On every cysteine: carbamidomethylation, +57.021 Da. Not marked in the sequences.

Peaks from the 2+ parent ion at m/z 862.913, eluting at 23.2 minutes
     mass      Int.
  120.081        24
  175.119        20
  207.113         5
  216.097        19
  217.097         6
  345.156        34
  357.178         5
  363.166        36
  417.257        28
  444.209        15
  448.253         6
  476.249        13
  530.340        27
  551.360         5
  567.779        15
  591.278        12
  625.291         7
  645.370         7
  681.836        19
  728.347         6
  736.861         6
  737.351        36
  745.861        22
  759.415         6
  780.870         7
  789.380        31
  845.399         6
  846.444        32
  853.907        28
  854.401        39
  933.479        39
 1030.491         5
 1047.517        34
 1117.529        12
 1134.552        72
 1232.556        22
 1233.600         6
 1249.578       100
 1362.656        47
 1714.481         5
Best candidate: FSQLDSNSSNDINKR (confident)
PTMs: none
Calculated monoisotopic mass: 1723.8125 Da
Intensity explained: 97%
Protein's organism: Homo sapiens
Order not shown by the fragments: N13-K14
Ion assignments:
* 120.081 = imm(F)
* 175.119 = y1
* 207.113 = a2
* 216.097 = internal SQ
* 217.097 = b2-H2O
* 345.156 = b3-H2O
* 357.178 = internal QLD
* 363.166 = b3
* 417.257 = y3
* 444.209 = internal SQLD
* 448.253 = a4
* 476.249 = b4
* 530.340 = y4
* 567.779 = y10++
* 591.278 = b5
* 625.291 = y11++
* 645.370 = y5
* 681.836 = y12++
* 736.861 = y13-H2O++
* 737.351 = y13-NH3++
* 745.861 = y13++
* 759.415 = y6
* 780.870 = y14-NH3++
* 789.380 = y14++
* 846.444 = y7
* 853.907 = parent-H2O++
* 854.401 = parent-NH3++
* 933.479 = y8
* 1030.491 = y9-NH3
* 1047.517 = y9
* 1117.529 = y10-NH3
* 1134.552 = y10
* 1232.556 = y11-NH3
* 1249.578 = y11
* 1362.656 = y12

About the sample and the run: The sample originates from Homo sapiens. Which fragmentation method? HCD.